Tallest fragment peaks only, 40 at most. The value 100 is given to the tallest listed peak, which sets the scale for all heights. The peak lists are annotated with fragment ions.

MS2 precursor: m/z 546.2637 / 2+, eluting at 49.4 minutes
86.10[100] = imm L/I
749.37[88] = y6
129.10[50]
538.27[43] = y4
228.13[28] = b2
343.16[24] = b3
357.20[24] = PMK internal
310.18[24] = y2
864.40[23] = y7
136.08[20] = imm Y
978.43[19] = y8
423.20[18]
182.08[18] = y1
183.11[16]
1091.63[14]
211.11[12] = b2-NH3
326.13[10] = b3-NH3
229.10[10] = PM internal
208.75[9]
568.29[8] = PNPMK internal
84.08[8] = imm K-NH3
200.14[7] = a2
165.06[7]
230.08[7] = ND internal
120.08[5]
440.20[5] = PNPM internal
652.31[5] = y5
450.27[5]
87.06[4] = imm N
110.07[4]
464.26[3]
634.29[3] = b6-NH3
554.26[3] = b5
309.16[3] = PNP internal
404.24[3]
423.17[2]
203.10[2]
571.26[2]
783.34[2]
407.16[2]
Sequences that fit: {"LNDPNPMKY": "very high"}
Modified residues: none | Elemental formula: C48H74N12O15S | Calculated monoisotopic mass: 1090.5117 Da | Bonds covered: 7 of 8 | Neutral mass: 1090.513 Da | Order not fixed by the main ion series: P6-M7

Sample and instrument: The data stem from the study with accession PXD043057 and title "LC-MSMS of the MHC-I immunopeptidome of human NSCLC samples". Source organism: Homo sapiens. Sample details: material: lung tumor tissue; clinical group: non-small cell lung carcinoma; extract: MHC class I immunoprecipitation (W6/32), eluted peptides. No protease digestion was performed before the peptides were measured. The measurements were made on orbitrap.